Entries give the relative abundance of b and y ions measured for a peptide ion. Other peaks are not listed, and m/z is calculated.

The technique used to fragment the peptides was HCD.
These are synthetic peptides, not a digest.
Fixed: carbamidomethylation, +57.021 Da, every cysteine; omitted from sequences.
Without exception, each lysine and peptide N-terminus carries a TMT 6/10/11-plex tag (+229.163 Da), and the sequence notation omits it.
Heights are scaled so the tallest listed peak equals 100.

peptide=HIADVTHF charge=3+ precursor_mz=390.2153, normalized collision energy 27
166.09 (6) "y(1)"
184.12 (11) "b(1)++"
240.66 (9) "b(2)++"
276.18 (6) "b(3)++"
303.15 (21) "y(2)"
333.69 (21) "b(4)++"
367.23 (100) "b(1)"
383.23 (6) "b(5)++"
404.19 (10) "y(3)"
433.75 (4) "b(6)++"
480.31 (12) "b(2)"
502.28 (1) "b(7)++"
503.26 (6) "y(4)"
551.35 (2) "b(3)"
618.29 (18) "y(5)"
666.38 (10) "b(4)"
689.33 (18) "y(6)"
765.45 (3) "b(5)"
866.49 (3) "b(6)"

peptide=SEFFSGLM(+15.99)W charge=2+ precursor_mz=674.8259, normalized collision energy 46
205.10 (9) "y(1)"
317.20 (22) "b(1)"
352.13 (4) "y(2)"
446.24 (96) "b(2)"
593.31 (100) "b(3)"
740.38 (44) "b(4)"
827.41 (47) "b(5)"
884.44 (59) "b(6)"

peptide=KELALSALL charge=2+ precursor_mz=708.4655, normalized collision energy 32
245.19 (6) "y(2)"
450.80 (15) "b(4)++"
507.34 (23) "b(5)++"
550.86 (52) "b(6)++"
586.38 (100) "b(7)++"
587.43 (1) "b(1)"
642.92 (57) "b(8)++"
716.47 (1) "b(2)"
829.55 (2) "b(3)"
900.59 (3) "b(4)"
1013.68 (3) "b(5)"
1100.71 (2) "b(6)"
1171.75 (3) "b(7)"

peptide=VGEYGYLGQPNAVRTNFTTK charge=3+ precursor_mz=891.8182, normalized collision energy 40
329.24 (75) "b(1)"
376.28 (62) "y(1)"
386.26 (40) "b(2)"
477.32 (36) "y(2)"
515.30 (100) "b(3)"
548.82 (3) "y(7)++"
578.37 (35) "y(3)"
598.35 (2) "y(8)++"
633.87 (4) "y(9)++"
678.37 (33) "b(4)"
690.89 (1) "y(10)++"
725.44 (20) "y(4)"
735.39 (85) "b(5)"
739.42 (17) "y(11)++"
803.45 (4) "y(12)++"
831.96 (12) "y(13)++"
839.48 (19) "y(5)"
867.46 (4) "b(14)++"
888.50 (8) "y(14)++"
898.45 (85) "b(6)"
917.99 (1) "b(15)++"
940.53 (27) "y(6)"
970.03 (4) "y(15)++"
975.01 (2) "b(16)++"
998.54 (9) "y(16)++"
1011.53 (34) "b(7)"
1048.54 (1) "b(17)++"
1068.56 (30) "b(8)"
1080.08 (8) "y(17)++"
1096.63 (4) "y(7)"
1144.60 (2) "y(18)++"
1149.59 (1) "b(19)++"
1173.11 (11) "y(19)++"
1195.70 (2) "y(8)"
1196.61 (38) "b(9)"
1266.74 (3) "y(9)"
1380.78 (3) "y(10)"
1407.71 (3) "b(11)"
1477.83 (17) "y(11)"
1577.82 (3) "b(13)"
1662.91 (7) "y(13)"
1776.00 (3) "y(14)"

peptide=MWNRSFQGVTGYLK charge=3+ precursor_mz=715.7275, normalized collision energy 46
361.21 (41) "b(1)"
376.28 (100) "y(1)"
409.22 (7) "b(4)++"
452.74 (2) "b(5)++"
489.36 (33) "y(2)"
547.29 (17) "b(2)"
590.30 (8) "b(7)++"
618.81 (12) "b(8)++"
652.42 (11) "y(3)"
661.33 (18) "b(3)"
668.35 (5) "b(9)++"
709.44 (12) "y(4)"
718.87 (7) "b(10)++"
747.38 (5) "b(11)++"
810.49 (13) "y(5)"
817.43 (3) "b(4)"
904.47 (2) "b(5)"
966.58 (4) "y(7)"
1051.53 (6) "b(6)"
1236.61 (4) "b(8)"

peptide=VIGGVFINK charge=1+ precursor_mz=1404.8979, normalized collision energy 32
329.24 (40) "b(1)"
376.28 (40) "y(1)"
442.32 (40) "b(2)"
490.32 (61) "y(2)"
499.34 (15) "b(3)"
556.37 (35) "b(4)"
603.40 (40) "y(3)"
655.43 (72) "b(5)"
750.47 (60) "y(4)"
802.50 (100) "b(6)"
849.54 (10) "y(5)"
906.56 (17) "y(6)"
915.59 (69) "b(7)"
963.58 (51) "y(7)"
1029.63 (35) "b(8)"
1076.67 (51) "y(8)"

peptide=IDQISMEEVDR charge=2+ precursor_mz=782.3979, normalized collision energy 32
175.12 (100) "y(1)"
290.15 (4) "y(2)"
343.25 (33) "b(1)"
389.21 (21) "y(3)"
458.28 (66) "b(2)"
518.26 (18) "y(4)"
586.34 (27) "b(3)"
647.30 (3) "y(5)"
699.42 (23) "b(4)"
778.34 (4) "y(6)"
786.46 (19) "b(5)"
917.50 (11) "b(6)"
978.46 (11) "y(8)"
1046.54 (23) "b(7)"
1106.51 (40) "y(9)"
1175.58 (26) "b(8)"
1221.54 (30) "y(10)"
1274.65 (4) "b(9)"
1389.68 (36) "b(10)"

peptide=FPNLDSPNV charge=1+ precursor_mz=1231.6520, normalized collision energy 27
329.18 (5) "y(3)"
377.24 (34) "b(1)"
416.21 (5) "y(4)"
474.29 (2) "b(2)"
588.33 (9) "b(3)"
701.42 (14) "b(4)"
816.45 (100) "b(5)"
855.42 (56) "y(8)"
903.48 (62) "b(6)"
1114.57 (12) "b(8)"

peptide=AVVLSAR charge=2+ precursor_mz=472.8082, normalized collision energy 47
175.12 (85) "y(1)"
246.16 (20) "y(2)"
301.21 (63) "b(1)"
333.19 (10) "y(3)"
400.28 (100) "b(2)"
446.27 (8) "y(4)"
499.34 (72) "b(3)"
545.34 (7) "y(5)"
612.43 (17) "b(4)"
644.41 (7) "y(6)"
699.46 (4) "b(5)"

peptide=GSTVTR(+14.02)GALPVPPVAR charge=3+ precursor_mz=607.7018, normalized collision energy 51
173.12 (5) "y(3)++"
175.12 (100) "y(1)"
221.64 (2) "y(4)++"
246.16 (7) "y(2)"
270.17 (7) "y(5)++"
287.19 (14) "b(1)"
345.22 (2) "y(3)"
374.22 (21) "b(2)"
423.26 (10) "b(6)++"
442.28 (20) "y(4)"
451.77 (6) "b(7)++"
475.27 (51) "b(3)"
487.29 (32) "b(8)++"
539.33 (32) "y(5)"
543.83 (38) "b(9)++"
574.34 (36) "b(4)"
592.35 (18) "b(10)++"
638.40 (3) "y(6)"
641.89 (6) "b(11)++"
675.39 (24) "b(5)"
735.45 (13) "y(7)"
902.53 (7) "b(7)"
973.56 (3) "b(8)"
976.59 (4) "y(10)"
1086.65 (12) "b(9)"

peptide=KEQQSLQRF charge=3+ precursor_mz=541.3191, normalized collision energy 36
166.09 (12) "y(1)"
294.22 (19) "b(1)++"
358.74 (44) "b(2)++"
422.77 (31) "b(3)++"
450.25 (6) "y(3)"
486.80 (56) "b(4)++"
530.31 (100) "b(5)++"
563.33 (6) "y(4)"
586.86 (62) "b(6)++"
650.36 (44) "y(5)"
650.88 (69) "b(7)++"
778.42 (19) "y(6)"
906.48 (31) "y(7)"
1035.52 (19) "y(8)"